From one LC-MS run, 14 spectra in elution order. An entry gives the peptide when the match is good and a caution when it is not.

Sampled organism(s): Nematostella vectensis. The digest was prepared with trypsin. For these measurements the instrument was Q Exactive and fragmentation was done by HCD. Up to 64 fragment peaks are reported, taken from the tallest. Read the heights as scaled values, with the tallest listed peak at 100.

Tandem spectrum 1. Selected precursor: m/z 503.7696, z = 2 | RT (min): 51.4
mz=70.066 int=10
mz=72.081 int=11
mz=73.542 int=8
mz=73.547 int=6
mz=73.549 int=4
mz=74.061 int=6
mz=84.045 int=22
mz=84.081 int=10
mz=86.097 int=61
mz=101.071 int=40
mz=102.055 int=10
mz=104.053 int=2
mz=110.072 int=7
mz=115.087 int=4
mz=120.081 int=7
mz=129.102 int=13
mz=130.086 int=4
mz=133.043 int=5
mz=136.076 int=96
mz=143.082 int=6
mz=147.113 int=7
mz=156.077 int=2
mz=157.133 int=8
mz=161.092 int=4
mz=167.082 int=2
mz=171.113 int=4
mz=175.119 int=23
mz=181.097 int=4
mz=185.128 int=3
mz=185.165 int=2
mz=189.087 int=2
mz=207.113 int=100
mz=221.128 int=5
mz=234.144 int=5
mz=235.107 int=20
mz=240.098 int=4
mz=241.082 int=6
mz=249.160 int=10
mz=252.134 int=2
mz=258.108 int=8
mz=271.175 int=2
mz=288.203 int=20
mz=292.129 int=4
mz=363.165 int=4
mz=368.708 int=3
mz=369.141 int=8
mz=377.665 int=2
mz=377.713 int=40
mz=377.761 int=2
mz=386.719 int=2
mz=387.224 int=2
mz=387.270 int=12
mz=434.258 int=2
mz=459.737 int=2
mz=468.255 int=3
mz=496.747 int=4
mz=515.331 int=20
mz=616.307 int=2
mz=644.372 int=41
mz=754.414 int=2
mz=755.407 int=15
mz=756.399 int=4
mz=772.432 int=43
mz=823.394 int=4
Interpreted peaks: 175.119 (y1); 288.203 (y2); 387.270 (y3); 515.331 (y4); 644.372 (y5); 772.432 (y6); 386.719 (y6 2+); 468.255 (y7 2+); 235.107 (b2); 363.165 (b3); 271.175 (y2-NH3); 754.414 (y6-H2O); 755.407 (y6-NH3); 377.713 (y6-H2O 2+); 459.737 (y7-NH3 2+); 207.113 (a2); 240.098 (int. QE-H2O); 258.108 (int. QE); 292.129 (int. YQ); 72.081 (imm(V)); 84.045 (imm(E-H2O)); 86.097 (imm(L/I)); 101.071 (imm(Q)); 102.055 (imm(E)); 136.076 (imm(Y))
Best match: AYQEQVLR (99%)
Backbone bonds with an ion: 7 of 7; Protein: glycine hydroxymethyltransferase (NEMVEDRAFT_v1g184037, A7S060); Residues: 339-346; Species: Nematostella vectensis; Measured neutral mass: 1005.525 Da; Order not shown by the fragments: none

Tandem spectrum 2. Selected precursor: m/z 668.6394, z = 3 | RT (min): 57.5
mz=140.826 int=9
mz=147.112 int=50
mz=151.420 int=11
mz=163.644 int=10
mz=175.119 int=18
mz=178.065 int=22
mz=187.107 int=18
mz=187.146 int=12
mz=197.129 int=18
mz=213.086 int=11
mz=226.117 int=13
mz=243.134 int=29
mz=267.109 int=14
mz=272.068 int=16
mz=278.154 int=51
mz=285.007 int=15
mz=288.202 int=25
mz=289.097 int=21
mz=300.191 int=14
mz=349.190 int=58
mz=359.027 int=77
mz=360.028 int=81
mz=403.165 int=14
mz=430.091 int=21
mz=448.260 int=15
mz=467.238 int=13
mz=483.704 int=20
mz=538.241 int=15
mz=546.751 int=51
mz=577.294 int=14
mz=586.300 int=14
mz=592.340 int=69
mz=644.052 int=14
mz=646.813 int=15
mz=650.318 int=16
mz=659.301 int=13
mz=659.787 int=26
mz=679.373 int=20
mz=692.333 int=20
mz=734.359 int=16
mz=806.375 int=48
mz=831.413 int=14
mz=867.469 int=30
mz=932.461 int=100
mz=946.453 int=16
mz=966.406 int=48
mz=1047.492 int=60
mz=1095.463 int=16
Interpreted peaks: 147.112 (y1); 278.154 (y2); 349.190 (y3); 448.260 (y4); 577.294 (y5); 692.333 (y6); 806.375 (y7); 966.406 (y8); 483.704 (y8 2+); 1095.463 (y9); 592.340 (b5); 679.373 (b6)
Best match: LLHEVSTEEC[Carbamidomethyl]NDEVAMK (99%)
Backbone bonds with an ion: 11 of 16; Protein: UBX domain-containing protein (NEMVEDRAFT_v1g236653, A7RUJ0); Residues: 169-185; Species: Nematostella vectensis; Measured neutral mass: 2002.896 Da; Order not shown by the fragments: L1-V5, T7-E8

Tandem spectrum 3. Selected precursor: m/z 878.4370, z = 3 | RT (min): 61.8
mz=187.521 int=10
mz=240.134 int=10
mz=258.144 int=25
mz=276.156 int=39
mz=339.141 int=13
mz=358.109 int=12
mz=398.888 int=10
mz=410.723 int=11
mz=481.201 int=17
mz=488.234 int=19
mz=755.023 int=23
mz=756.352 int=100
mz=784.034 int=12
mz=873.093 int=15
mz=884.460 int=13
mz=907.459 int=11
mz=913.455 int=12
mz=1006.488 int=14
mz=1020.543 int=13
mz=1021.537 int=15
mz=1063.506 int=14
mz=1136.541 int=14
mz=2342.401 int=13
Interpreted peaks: 276.156 (y2); 488.234 (y4); 756.352 (y7); 884.460 (y8); 1136.541 (y10); 913.455 (y16 2+); 1006.488 (y18 2+); 1063.506 (y19 2+); 784.034 (y21 3+); 907.459 (b9); 1020.543 (b10); 258.144 (y2-H2O); 339.141 (int. SHN); 481.201 (int. PGNPD); 1021.537 (b10 isotope)
Best match: GILSHNGEVIYNTVDHKPGNPDEK (90%)
Backbone bonds with an ion: 11 of 23; Protein: PPM-type phosphatase domain-containing protein (NEMVEDRAFT_v1g213347, A7SJS2); Residues: 153-176; Species: Nematostella vectensis; Measured neutral mass: 2632.289 Da; Order not shown by the fragments: G1-L3, S4-H5, G7-E8, Y11-V14, D15-H16, P18-N20, P21-D22, E23-K24

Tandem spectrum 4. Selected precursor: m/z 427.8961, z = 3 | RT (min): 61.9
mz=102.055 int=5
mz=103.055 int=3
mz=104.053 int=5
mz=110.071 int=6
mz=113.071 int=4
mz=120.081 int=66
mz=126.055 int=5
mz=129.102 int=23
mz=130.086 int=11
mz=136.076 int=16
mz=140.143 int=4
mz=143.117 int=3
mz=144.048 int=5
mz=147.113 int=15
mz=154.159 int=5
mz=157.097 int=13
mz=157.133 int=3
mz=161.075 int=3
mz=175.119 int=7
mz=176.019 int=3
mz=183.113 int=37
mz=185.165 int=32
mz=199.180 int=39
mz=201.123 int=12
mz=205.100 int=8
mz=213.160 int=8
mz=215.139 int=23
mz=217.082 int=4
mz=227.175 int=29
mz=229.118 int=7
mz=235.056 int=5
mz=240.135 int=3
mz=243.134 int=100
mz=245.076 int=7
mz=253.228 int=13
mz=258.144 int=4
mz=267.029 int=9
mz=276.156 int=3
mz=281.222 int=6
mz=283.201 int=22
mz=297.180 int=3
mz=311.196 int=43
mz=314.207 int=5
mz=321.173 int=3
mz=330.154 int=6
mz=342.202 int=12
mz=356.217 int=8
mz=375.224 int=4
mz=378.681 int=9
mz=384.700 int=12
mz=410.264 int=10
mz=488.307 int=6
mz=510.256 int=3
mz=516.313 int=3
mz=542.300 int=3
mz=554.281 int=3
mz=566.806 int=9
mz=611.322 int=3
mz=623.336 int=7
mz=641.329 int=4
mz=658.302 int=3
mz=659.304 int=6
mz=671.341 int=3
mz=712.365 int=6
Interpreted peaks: 147.113 (y1); 641.329 (y5); 712.365 (y6); 213.160 (b2); 129.102 (y1-H2O); 130.086 (y1-NH3); 623.336 (b6-H2O); 185.165 (a2); 102.055 (imm(E)); 110.071 (imm(H))
Best match: VLDEIADHEIK (90%)
Backbone bonds with an ion: 4 of 10; Protein: Septin (NEMVEDRAFT_v1g239234, A7RLX3); Residues: 199-209; Species: Nematostella vectensis; Measured neutral mass: 1280.666 Da; Order not shown by the fragments: V1-L2, D3-I5, D7-I10

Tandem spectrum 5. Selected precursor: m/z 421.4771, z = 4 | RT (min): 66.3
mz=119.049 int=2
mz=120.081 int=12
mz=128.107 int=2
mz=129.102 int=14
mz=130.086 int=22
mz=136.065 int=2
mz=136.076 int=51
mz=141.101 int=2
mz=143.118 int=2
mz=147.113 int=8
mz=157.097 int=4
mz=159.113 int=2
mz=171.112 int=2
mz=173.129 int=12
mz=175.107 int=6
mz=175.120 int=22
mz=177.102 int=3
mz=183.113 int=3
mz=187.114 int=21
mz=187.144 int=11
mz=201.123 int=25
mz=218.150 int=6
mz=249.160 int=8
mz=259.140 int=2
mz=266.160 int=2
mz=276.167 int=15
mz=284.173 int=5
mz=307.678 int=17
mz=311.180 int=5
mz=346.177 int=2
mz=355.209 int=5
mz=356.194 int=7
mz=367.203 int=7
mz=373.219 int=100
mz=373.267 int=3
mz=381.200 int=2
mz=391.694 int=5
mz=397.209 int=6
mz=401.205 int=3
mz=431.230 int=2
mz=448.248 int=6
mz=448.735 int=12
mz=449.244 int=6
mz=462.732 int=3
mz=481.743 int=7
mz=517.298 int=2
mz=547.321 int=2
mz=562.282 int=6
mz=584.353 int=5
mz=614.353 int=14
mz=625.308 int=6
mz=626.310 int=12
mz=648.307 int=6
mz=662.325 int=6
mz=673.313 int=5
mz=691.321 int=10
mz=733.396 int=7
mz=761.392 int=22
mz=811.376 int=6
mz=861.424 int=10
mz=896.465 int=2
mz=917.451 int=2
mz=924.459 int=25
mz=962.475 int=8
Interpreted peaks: 175.120 (y1); 276.167 (y2); 373.219 (y3); 187.114 (y3 2+); 662.325 (b5); 761.392 (b6); 381.200 (b6 2+); 924.459 (b7); 462.732 (b7 2+); 355.209 (y3-H2O); 356.194 (y3-NH3); 259.140 (b2-H2O); 249.160 (a2); 733.396 (a6); 896.465 (a7); 173.129 (int. LS-CO); 183.113 (int. LS-H2O); 201.123 (int. LS); 136.076 (imm(Y))
Best match: IYRDNVYLSSVPTR (90%)
Backbone bonds with an ion: 6 of 13; Protein: 3-keto-disaccharide hydrolase domain-containing protein (NEMVEDRAFT_v1g246689, A7SQ30); Residues: 524-537; Species: Nematostella vectensis; Measured neutral mass: 1681.879 Da; Order not shown by the fragments: I1-N5, L8-V11

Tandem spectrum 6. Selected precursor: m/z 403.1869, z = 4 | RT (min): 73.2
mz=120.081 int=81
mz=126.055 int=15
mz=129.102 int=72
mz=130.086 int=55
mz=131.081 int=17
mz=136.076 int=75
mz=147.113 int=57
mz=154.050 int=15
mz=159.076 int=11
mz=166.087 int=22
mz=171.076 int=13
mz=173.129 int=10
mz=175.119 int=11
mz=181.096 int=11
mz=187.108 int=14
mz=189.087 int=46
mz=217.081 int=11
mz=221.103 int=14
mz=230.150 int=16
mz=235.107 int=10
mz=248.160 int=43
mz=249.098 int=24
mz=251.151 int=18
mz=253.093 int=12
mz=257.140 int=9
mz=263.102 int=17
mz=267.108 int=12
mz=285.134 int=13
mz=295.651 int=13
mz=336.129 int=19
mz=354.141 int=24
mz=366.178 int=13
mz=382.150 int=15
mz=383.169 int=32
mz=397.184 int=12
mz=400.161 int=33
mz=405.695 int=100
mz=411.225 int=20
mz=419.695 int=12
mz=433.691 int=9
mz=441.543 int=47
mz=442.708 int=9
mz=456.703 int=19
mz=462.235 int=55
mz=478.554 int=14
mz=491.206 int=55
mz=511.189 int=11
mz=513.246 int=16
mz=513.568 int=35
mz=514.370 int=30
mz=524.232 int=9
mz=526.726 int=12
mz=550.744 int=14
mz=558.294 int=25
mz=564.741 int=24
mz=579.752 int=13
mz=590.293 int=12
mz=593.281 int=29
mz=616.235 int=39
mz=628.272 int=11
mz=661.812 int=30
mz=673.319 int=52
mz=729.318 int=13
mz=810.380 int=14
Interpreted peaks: 147.113 (y1); 248.160 (y2); 411.225 (y3); 558.294 (y4); 673.319 (y5); 810.380 (y6); 405.695 (y6 2+); 462.235 (y7 2+); 593.281 (y9 2+); 661.812 (y10 2+); 441.543 (y10 3+); 513.568 (y12 3+); 159.076 (b2); 526.726 (b9 2+); 129.102 (y1-H2O); 130.086 (y1-NH3); 230.150 (y2-H2O); 131.081 (a2); 189.087 (int. SE-CO); 217.081 (int. SE); 235.107 (int. FD-CO); 249.098 (int. EH-H2O); 251.151 (int. LH); 253.093 (int. HD); 257.140 (int. HF-CO); 263.102 (int. FD); 267.108 (int. EH); 285.134 (int. HF); 336.129 (int. SEH-H2O); 354.141 (int. SEH); 366.178 (int. DLH); 400.161 (int. HFD); 513.246 (int. HFDL); 120.081 (imm(F)); 136.076 (imm(Y))
Best match: ASEHFDLHDFYTK (99%)
Backbone bonds with an ion: 11 of 12; Protein: Exportin-2 (NEMVEDRAFT_v1g185581, A7S4K7); Residues: 409-421; Species: Nematostella vectensis; Measured neutral mass: 1608.718 Da; Order not shown by the fragments: F5-D6

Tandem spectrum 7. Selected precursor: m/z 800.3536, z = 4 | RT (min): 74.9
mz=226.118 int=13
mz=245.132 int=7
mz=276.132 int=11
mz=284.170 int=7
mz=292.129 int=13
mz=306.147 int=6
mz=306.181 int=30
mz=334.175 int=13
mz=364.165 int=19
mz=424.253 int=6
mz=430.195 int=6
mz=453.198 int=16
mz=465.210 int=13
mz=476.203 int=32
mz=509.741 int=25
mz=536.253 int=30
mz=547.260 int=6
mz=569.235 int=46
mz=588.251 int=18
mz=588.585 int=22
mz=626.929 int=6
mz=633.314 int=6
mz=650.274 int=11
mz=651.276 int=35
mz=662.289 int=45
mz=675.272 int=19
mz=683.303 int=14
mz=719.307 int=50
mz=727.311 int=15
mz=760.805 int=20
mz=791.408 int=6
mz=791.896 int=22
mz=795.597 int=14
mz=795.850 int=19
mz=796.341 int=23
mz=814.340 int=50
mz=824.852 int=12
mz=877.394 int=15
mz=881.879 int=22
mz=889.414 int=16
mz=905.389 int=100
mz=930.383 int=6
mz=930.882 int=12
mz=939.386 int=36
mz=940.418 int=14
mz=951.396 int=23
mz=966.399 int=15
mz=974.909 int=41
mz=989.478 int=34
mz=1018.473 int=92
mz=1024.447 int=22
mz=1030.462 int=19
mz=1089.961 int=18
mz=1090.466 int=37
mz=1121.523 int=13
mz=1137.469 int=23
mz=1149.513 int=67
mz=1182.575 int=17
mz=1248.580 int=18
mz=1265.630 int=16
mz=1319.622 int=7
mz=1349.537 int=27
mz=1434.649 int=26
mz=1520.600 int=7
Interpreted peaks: 245.132 (b2); 905.389 (b8); 1018.473 (b9); 877.394 (a8); 795.850 (p-H2O 4+)
Best match: FPEATTEELLQNNDDC[Carbamidomethyl]AIC[Carbamidomethyl]WDNMGKAR (60%)
Measured neutral mass: 3197.385 Da

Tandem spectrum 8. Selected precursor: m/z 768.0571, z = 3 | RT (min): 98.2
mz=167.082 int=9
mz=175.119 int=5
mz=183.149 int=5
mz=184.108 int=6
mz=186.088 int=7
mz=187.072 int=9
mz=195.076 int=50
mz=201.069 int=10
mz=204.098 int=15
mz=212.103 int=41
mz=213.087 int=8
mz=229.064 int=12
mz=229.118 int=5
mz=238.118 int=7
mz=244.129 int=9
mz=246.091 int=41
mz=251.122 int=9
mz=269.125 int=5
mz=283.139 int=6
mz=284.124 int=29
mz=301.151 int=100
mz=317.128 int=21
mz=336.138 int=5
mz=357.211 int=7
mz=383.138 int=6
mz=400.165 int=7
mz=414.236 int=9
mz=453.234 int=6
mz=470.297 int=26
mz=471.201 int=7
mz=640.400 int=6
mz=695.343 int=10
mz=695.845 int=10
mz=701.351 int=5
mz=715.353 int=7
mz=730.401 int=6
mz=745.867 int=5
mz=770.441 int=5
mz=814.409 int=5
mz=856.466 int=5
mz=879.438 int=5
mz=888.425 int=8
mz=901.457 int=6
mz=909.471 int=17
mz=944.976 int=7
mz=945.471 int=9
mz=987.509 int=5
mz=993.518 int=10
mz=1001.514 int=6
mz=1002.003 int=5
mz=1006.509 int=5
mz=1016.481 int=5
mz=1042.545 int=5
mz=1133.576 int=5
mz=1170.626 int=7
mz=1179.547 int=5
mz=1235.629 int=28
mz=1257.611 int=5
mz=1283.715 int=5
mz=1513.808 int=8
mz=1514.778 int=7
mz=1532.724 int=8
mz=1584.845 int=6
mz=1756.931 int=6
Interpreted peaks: 204.098 (y2); 301.151 (y3); 414.236 (y4); 770.441 (y7); 993.518 (y19 2+); 246.091 (b2); 317.128 (b3); 1532.724 (b15); 888.425 (b17 2+); 944.976 (b18 2+); 1001.514 (b19 2+); 186.088 (y2-H2O); 187.072 (y2-NH3); 283.139 (y3-H2O); 284.124 (y3-NH3); 229.064 (b2-NH3); 400.165 (b4-H2O); 471.201 (b5-H2O); 184.108 (int. PN-CO); 212.103 (int. PN); 229.118 (int. DL); 244.129 (int. KD); 357.211 (int. KDL); 470.297 (int. KDLL); 945.471 (b18 2+ isotope)
Best match: MNATATELKGESEAVKDLLPNA (90%)
Backbone bonds with an ion: 7 of 21; Protein: Malate dehydrogenase, cytoplasmic (NEMVEDRAFT_v1g185681, A7S4V3); Residues: 312-333; Species: Nematostella vectensis; Measured neutral mass: 2301.149 Da; Order not shown by the fragments: M1-N2, T4-V15, K16-D17, N21-A22

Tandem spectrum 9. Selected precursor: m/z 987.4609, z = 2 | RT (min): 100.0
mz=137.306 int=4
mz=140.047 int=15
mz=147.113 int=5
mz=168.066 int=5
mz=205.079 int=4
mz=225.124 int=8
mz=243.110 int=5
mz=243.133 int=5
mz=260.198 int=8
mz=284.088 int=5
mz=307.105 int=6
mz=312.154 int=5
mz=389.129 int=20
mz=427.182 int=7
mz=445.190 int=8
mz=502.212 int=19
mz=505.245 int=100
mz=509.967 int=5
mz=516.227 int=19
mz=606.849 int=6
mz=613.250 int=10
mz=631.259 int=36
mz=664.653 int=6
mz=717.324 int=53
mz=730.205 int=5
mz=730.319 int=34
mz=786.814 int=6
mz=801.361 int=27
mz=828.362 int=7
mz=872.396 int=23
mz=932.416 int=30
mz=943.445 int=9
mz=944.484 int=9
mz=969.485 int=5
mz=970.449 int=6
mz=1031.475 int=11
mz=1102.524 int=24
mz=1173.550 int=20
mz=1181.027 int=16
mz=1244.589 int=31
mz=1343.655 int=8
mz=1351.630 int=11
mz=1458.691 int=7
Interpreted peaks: 147.113 (y1); 505.245 (y4); 717.324 (y6); 932.416 (y8); 1031.475 (y9); 1102.524 (y10); 1173.550 (y11); 1244.589 (y12); 1343.655 (y13); 1458.691 (y14); 243.133 (b2); 445.190 (b4); 516.227 (b5); 631.259 (b6); 730.319 (b7); 801.361 (b8); 872.396 (b9); 943.445 (b10); 828.362 (y7-NH3); 225.124 (b2-H2O); 312.154 (b3-H2O); 427.182 (b4-H2O); 613.250 (b6-H2O); 389.129 (int. SDAD)
Best match: [Acetyl]-SLSDADVAAAVSQPDPC[Carbamidomethyl]TK (99%)
Backbone bonds with an ion: 12 of 18; Protein: lactoylglutathione lyase (NEMVEDRAFT_v1g236995, A7S7N5); Residues: 2-20; Species: Nematostella vectensis; Measured neutral mass: 1972.907 Da; Order not shown by the fragments: S1-L2, S3-D4, S12-Q13, P14-D15, P16-T18

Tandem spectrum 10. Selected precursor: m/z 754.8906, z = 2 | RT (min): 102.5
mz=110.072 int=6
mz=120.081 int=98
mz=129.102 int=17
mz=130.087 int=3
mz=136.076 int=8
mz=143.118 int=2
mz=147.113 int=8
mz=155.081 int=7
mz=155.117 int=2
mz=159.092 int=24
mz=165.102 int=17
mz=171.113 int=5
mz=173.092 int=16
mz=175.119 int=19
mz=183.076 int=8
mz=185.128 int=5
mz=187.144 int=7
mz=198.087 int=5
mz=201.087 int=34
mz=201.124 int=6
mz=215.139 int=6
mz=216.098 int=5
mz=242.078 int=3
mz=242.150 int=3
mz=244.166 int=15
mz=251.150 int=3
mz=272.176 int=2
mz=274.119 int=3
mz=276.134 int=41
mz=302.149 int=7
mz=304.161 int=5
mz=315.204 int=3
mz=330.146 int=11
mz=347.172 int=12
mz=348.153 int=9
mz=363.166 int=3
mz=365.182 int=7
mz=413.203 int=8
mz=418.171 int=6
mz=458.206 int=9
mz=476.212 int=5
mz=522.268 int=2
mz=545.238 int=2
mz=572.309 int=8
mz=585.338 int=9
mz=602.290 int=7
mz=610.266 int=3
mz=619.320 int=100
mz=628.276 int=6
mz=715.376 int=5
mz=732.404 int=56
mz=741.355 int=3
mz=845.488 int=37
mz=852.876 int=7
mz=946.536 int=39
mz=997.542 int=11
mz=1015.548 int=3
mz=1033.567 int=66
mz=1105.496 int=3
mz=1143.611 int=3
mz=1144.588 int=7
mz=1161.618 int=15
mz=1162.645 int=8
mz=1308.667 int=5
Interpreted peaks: 175.119 (y1); 304.161 (y2); 522.268 (y4); 619.320 (y5); 732.404 (y6); 845.488 (y7); 946.536 (y8); 1033.567 (y9); 1161.618 (y10); 201.087 (b2); 348.153 (b3); 476.212 (b4); 602.290 (y5-NH3); 715.376 (y6-NH3); 1015.548 (y9-H2O); 1143.611 (y10-H2O); 572.309 (y10-H2O 2+); 183.076 (b2-H2O); 330.146 (b3-H2O); 458.206 (b4-H2O); 545.238 (b5-H2O); 173.092 (a2); 187.144 (int. TI-CO); 198.087 (int. QS-H2O); 215.139 (int. TI); 216.098 (int. QS); 276.134 (int. FQ); 347.172 (int. AFQ); 363.166 (int. FQS); 120.081 (imm(F))
Best match: EAFQSTILPAFER (99%)
Backbone bonds with an ion: 10 of 12; Protein: Enhancer of mRNA-decapping protein 4 C-terminal domain-containing protein (NEMVEDRAFT_v1g220599, A7T0T8); Residues: 613-625; Species: Nematostella vectensis; Measured neutral mass: 1507.767 Da; Order not shown by the fragments: E1-A2, A10-F11

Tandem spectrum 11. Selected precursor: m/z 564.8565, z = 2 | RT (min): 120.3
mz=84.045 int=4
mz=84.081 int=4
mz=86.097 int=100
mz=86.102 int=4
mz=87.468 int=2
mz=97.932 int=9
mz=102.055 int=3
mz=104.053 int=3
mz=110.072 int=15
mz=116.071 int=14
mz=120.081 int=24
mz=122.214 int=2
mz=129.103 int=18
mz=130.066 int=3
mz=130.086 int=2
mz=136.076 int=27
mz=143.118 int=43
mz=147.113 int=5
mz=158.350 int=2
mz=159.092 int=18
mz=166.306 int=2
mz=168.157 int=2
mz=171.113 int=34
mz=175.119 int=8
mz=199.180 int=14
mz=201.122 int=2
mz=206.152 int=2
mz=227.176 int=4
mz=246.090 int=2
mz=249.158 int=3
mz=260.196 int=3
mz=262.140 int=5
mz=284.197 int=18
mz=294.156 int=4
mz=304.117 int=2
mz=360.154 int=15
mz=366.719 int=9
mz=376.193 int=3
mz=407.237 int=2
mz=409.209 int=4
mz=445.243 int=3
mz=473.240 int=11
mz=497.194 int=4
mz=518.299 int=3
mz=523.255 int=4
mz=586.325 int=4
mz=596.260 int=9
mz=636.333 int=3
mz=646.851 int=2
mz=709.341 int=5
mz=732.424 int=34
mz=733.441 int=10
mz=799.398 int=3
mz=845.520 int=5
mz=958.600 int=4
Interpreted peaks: 147.113 (y1); 260.196 (y2); 732.424 (y6); 366.719 (y6 2+); 845.520 (y7); 958.600 (y8); 171.113 (b2); 284.197 (b3); 129.103 (y1-H2O); 130.086 (y1-NH3); 143.118 (a2); 199.180 (int. IL-CO); 227.176 (int. IL); 360.154 (int. PFD); 473.240 (int. LPFD); 586.325 (int. PFDII); 84.081 (imm(K-NH3)); 86.097 (imm(L/I)); 120.081 (imm(F))
Best match: AVILPFDIIK (95%)
Backbone bonds with an ion: 5 of 9; Protein: Mitochondrial thiamine pyrophosphate carrier (NEMVEDRAFT_v1g195684, A7T3S4); Residues: 240-249; Species: Nematostella vectensis; Measured neutral mass: 1127.698 Da; Order not shown by the fragments: A1-V2, P5-I8

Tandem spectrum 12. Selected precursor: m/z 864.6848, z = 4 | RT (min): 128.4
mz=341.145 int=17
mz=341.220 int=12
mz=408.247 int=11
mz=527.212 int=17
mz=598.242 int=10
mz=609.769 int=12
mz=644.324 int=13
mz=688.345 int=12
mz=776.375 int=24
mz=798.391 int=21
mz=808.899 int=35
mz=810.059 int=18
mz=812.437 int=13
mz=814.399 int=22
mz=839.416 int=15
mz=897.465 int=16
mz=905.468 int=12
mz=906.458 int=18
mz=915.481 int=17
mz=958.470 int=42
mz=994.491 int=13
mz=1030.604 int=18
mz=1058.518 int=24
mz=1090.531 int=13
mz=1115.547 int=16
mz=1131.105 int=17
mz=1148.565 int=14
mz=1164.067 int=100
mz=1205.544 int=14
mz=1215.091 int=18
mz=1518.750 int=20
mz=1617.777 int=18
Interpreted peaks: 839.416 (y7); 1090.531 (y9); 1205.544 (y10); 808.899 (y14 2+); 958.470 (y17 2+); 1115.547 (y20 2+); 1164.067 (y21 2+); 776.375 (y21 3+); 810.059 (y22 3+); 341.220 (b3); 915.481 (b9); 897.465 (b9-H2O); 341.145 (int. PDQ); 527.212 (int. PDQAD)
Best match: NLLTSLGDTLTPDQADAIVALQDNHGTIEYEK (90%)
Backbone bonds with an ion: 10 of 31; Protein: EF-hand domain-containing protein (NEMVEDRAFT_v1g160631, A7RMQ1); Residues: 105-136; Species: Nematostella vectensis; Measured neutral mass: 3454.710 Da; Order not shown by the fragments: N1-L3, T4-T9, D13-A15, D16-I18, V19-Q22, N24-H25, G26-K32

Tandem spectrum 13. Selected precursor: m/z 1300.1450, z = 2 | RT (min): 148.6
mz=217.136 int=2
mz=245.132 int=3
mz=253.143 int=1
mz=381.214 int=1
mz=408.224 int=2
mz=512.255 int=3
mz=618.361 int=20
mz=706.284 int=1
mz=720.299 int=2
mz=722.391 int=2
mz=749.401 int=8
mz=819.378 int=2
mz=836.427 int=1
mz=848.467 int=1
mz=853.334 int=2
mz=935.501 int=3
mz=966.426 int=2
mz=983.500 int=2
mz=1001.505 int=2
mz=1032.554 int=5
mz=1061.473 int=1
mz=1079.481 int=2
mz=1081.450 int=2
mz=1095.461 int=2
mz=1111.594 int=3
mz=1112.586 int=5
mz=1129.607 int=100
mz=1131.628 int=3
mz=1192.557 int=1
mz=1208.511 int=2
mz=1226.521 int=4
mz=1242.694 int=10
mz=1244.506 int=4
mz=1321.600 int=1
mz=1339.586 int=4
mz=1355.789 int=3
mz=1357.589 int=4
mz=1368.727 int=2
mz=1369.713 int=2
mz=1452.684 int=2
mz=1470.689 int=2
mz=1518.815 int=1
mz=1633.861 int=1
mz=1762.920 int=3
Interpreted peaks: 408.224 (y3); 618.361 (y5); 749.401 (y6); 848.467 (y7); 935.501 (y8); 1032.554 (y9); 1129.607 (y10); 1242.694 (y11); 1355.789 (y12); 1518.815 (y13); 1633.861 (y14); 1762.920 (y15); 245.132 (b2); 966.426 (b9); 1081.450 (b10); 1244.506 (b11); 1357.589 (b12); 1470.689 (b13); 1111.594 (y10-H2O); 1112.586 (y10-NH3); 720.299 (b7-H2O); 819.378 (b8-H2O); 1226.521 (b11-H2O); 1339.586 (b12-H2O); 1452.684 (b13-H2O); 217.136 (a2); 381.214 (int. PPSV); 512.255 (int. PPSVM)
Best match: IMFSDGSVEDYLLPPSVMPLNFK (99%)
Backbone bonds with an ion: 13 of 22; Protein: Trans-1,2-dihydrobenzene-1,2-diol dehydrogenase (NEMVEDRAFT_v1g172894, A7SPL2); Residues: 266-288; Species: Nematostella vectensis; Measured neutral mass: 2598.275 Da; Order not shown by the fragments: I1-M2, F3-V8, P19-L20, N21-K23

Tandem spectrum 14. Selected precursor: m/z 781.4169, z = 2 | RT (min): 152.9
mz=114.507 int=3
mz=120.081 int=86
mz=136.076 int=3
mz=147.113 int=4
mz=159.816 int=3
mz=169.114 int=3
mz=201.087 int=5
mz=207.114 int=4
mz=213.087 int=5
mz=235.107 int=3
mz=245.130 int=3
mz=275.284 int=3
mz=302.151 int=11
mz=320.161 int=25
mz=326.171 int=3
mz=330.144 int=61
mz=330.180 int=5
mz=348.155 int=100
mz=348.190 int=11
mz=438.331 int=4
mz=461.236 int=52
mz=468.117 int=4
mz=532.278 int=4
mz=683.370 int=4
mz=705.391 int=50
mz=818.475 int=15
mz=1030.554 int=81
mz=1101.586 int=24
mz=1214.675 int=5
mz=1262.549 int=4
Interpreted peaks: 147.113 (y1); 1030.554 (y8); 1101.586 (y9); 461.236 (b4); 532.278 (b5); 201.087 (int. AE); 120.081 (imm(F))
Best match: FIAEAEWNLEVIK (90%)
Backbone bonds with an ion: 3 of 12; Protein: Uncharacterized protein (NEMVEDRAFT_v1g206387, A7S3W0); Residues: 75-87; Species: Nematostella vectensis; Measured neutral mass: 1560.819 Da; Order not shown by the fragments: F1-E4, E6-I12